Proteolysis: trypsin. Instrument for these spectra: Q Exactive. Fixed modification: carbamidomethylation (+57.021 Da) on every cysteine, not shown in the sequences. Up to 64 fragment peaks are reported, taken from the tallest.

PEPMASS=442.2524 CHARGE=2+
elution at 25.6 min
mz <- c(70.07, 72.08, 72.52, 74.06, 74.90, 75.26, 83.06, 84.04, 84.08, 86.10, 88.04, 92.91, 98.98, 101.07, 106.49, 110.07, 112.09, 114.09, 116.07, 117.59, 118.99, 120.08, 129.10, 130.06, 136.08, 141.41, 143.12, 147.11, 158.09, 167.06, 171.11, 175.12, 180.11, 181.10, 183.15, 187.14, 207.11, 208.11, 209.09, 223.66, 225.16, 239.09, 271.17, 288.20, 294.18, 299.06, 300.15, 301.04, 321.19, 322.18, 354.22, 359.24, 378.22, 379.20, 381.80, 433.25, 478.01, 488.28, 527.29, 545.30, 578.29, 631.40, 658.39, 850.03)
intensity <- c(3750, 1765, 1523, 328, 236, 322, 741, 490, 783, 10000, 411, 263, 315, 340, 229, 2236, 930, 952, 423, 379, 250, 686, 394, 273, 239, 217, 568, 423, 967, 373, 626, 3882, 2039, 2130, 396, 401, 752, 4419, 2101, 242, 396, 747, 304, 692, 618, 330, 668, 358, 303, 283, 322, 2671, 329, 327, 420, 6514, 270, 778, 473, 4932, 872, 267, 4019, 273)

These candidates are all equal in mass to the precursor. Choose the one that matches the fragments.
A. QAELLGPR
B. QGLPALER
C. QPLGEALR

Choice C (QPLGEALR). Counting the matched b and y ions gives 2 for A, 3 for B and 7 for C.

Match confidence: almost certain, 99%
Fragment assignments:
* 70.07 = imm. P
* 84.04 = imm. E-H2O
* 86.10 = imm. L/I
* 101.07 = a1
* 112.09 = imm. R-NH3
* 143.12 = internal-LG-CO
* 158.09 = y1-NH3
* 171.11 = internal-LG
* 175.12 = y1
* 208.11 = b2-H2O
* 209.09 = b2-NH3
* 271.17 = y2-NH3
* 288.20 = y2
* 300.15 = internal-LGE
* 321.19 = b3-H2O
* 322.18 = b3-NH3
* 359.24 = y3
* 378.22 = y7(2+)
* 379.20 = b4-NH3
* 433.25 = precursor-H2O(2+)
* 488.28 = y4
* 527.29 = y5-H2O
* 545.30 = y5
* 578.29 = b6-H2O
* 658.39 = y6